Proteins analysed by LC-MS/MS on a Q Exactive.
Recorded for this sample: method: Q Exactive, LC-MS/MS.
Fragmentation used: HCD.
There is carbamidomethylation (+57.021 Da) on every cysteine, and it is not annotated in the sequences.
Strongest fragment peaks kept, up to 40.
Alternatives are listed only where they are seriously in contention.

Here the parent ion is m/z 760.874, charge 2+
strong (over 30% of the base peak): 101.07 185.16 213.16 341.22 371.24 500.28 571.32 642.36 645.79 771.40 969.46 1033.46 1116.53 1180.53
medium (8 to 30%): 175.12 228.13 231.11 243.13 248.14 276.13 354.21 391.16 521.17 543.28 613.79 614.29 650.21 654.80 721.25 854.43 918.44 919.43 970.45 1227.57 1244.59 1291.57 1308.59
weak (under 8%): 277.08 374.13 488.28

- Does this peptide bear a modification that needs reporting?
  Yes, it has oxidation on M6.

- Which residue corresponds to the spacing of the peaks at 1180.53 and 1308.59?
  Peak-to-peak difference 128.06; matches glutamine (Q), residue mass 128.06.

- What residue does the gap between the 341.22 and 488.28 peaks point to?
  Here the gap is 147.06, a match for phenylalanine (F) with its residue mass of 147.07.

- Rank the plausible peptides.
  LVQFDM[+15.9949]EAAEPVR
Confidence in the match: 99%
Other possibilities: none found

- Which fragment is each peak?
  y3 at 371.24, a2 at 185.16, y11-H2O^2+ at 645.79, Imm-Q at 101.07, y6 at 642.36, b3 at 341.22, y10 at 1180.53, y9 at 1033.46, y5 at 571.32, y10-CH4SO at 1116.53, b2 at 213.16, y9-CH4SO at 969.46, y4 at 500.28, y7 at 771.40, y11 at 1308.59, y11-CH4SO at 1244.59, y8 at 918.44, y1 at 175.12, internal-VQ at 228.13, internal-QF-CO at 248.14, y11^2+ at 654.80, y11-NH3 at 1291.57, internal-QF at 276.13, y3-NH3 at 354.21, internal-QFD at 391.16, b4 at 488.28, internal-M[+15.9949]E at 277.08